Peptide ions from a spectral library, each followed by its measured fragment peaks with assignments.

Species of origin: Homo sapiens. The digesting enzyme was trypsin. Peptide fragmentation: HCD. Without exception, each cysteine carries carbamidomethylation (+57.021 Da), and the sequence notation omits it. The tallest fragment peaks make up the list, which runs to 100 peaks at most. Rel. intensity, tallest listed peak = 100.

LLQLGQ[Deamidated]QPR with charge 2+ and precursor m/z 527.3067
101.02 4
101.07 47 imm(Q)
102.06 8
104.05 4
110.07 12
116.07 1
120.08 18
129.07 3
129.10 11
130.09 10
131.12 5
136.08 10
141.07 3
147.11 14
158.09 2 y1-17
159.08 2 internal-GQ[Deamidated]-28
166.06 1
171.08 1
171.15 1
173.13 2
175.12 15 y1
177.10 3
185.13 1
187.07 10 internal-GQ[Deamidated]
196.14 3
197.13 19
199.18 77 a2
200.09 19
201.12 3
205.10 1
214.16 12 internal-LQ-28
215.14 14
219.08 2
224.14 2
225.12 9
227.18 28 b2
228.08 10
228.13 3
233.10 2
237.13 1
242.15 21 internal-LQ
243.13 3
244.17 1
244.20 1
246.18 5
248.16 2
249.10 3
249.16 2
255.15 10 y2-17
261.09 2
267.11 10
272.17 25 y2
279.14 3
282.14 1
293.65 1 y5(2+)
306.16 8
310.21 2
315.13 2 internal-GQ[Deamidated]Q
326.17 1
327.15 3
355.23 27 b3
362.18 7
380.19 15
383.20 1 y3-17
400.23 20 y3
405.22 50
411.19 2
414.22 2 y7(2+)
419.24 9
426.18 4
428.22 1 internal-QLGQ[Deamidated]
453.21 1
462.11 3
463.24 1
464.25 2
468.32 1 b4
472.28 5
488.31 1
500.26 1
509.22 4
529.27 11 y4
568.28 1
569.27 2 y5-17
582.31 5
586.30 100 y5
603.34 3
676.33 1
683.26 1
696.35 6
699.38 89 y6
733.23 1
750.41 1
792.42 3
793.36 1
809.43 7
810.41 34 y7-17
826.42 1
827.44 79 y7
881.40 2
940.53 7 y8
Est. probability: 98%

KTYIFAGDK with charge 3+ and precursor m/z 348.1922
120.08 100 imm(F)
127.05 2
129.07 3 internal-AG
129.10 32 y1-18
130.09 16 y1-17
136.08 8 imm(Y)
147.11 23 y1
171.15 31
171.16 1
175.12 10
191.12 6 internal-FA-28
195.11 2
197.13 2
197.17 5
199.14 8
209.09 1
212.14 3 b2-18
213.12 3 b2-17
219.11 5 internal-FA
226.12 6
226.16 3
227.10 2
230.15 6 b2
231.15 3
237.12 4 internal-TY-28
239.66 5
240.14 3
244.10 2 internal-AGD
244.13 3 y2-18
245.11 3 y2-17
247.15 6
249.16 46
255.15 3
262.14 15 y2
265.12 7 internal-TY
269.14 3 y5(2+)
272.17 14
272.98 3
283.14 2
284.01 9
286.15 9
298.70 2
301.15 2 y3-18
304.16 9
313.02 5
314.15 1
319.16 39 y3
331.18 9
338.05 1
357.19 4
358.18 1
372.19 1 y4-18
375.20 4 b3-18
376.19 1 b3-17
378.20 4 internal-TYI
390.20 63 y4
391.16 2 internal-FAGD
393.21 15 b3
400.27 5
410.24 4
413.66 2
417.25 7
423.14 3
442.17 2
444.26 1
451.13 8
452.27 2
460.29 1
461.28 2
462.27 7
467.09 1
478.30 10 a4
488.29 8 b4-18
497.32 76
506.30 19 b4
537.27 20 y5
580.18 2
580.32 2
625.38 3 a5
653.37 3 b5
Est. probability: 99%

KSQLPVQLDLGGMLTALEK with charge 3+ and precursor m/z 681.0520
101.07 20 imm(Q)
102.06 6 imm(E)
104.05 12 imm(M)
110.07 7
120.08 28
129.07 3
129.10 14 y1-18
130.07 3
130.09 4 y1-17
133.13 3
136.08 14
137.12 5
143.12 3 internal-LG-28
147.11 8 y1
159.09 8
169.13 9 internal-PV-28
171.11 4 internal-LG
173.13 3
175.12 4
183.15 4 internal-LP-28
185.13 5 internal-AL
185.17 4
187.14 5 internal-LT-28
197.13 8 internal-PV
199.18 4
201.12 15 internal-LD-28
207.11 5
211.14 4 internal-LP
214.15 4 internal-QL-28
215.14 5 internal-LT
216.10 8 internal-SQ
221.13 14
225.04 3
225.12 4 internal-LE-18
228.13 6 internal-VQ
229.12 14 internal-LD
235.11 5
242.15 6 internal-QL
243.13 4 internal-LE
246.09 4 internal-GGM
249.12 4
258.14 6 y2-18
268.16 3 internal-LTA-18
276.16 9 y2
277.67 11 b5(2+)
282.18 3
286.18 3 internal-LTA
325.19 17 internal-PVQ
326.19 3 b3-18
327.20 4 b6(2+)
329.18 11 internal-SQL
335.71 4
340.15 5
344.19 5 b3
357.18 12 internal-QLD
389.24 11 y3
391.23 11 b7(2+)
429.28 4 a4
438.27 4 internal-QLPV
439.27 9 b4-18
440.25 6 b4-17
447.78 5 b8(2+)
457.28 45 b4
460.28 16 y4
505.29 5 b9(2+)
513.24 4
525.29 3
531.26 4
553.30 26 internal-PVQLD
554.32 12
561.32 28 y5
575.29 6
625.40 3 a6
644.35 4
653.40 40 b6
666.38 9 internal-PVQLDL
674.41 26 y6
684.37 3 b13(2+)
685.87 3 y13-18(2+)
696.39 3
742.39 4
764.44 5
770.37 3
781.46 35 b7
793.44 4
805.45 12 y7
806.44 3
862.47 36 y8
894.55 6 b8
916.48 3
919.49 100 y9
992.55 5 b9-17
1009.57 56 b9
1012.56 3
1032.58 20 y10
1147.60 20 y11
1236.70 5 b12
1237.68 4
1260.69 9 y12
1262.67 3
Est. probability: 99%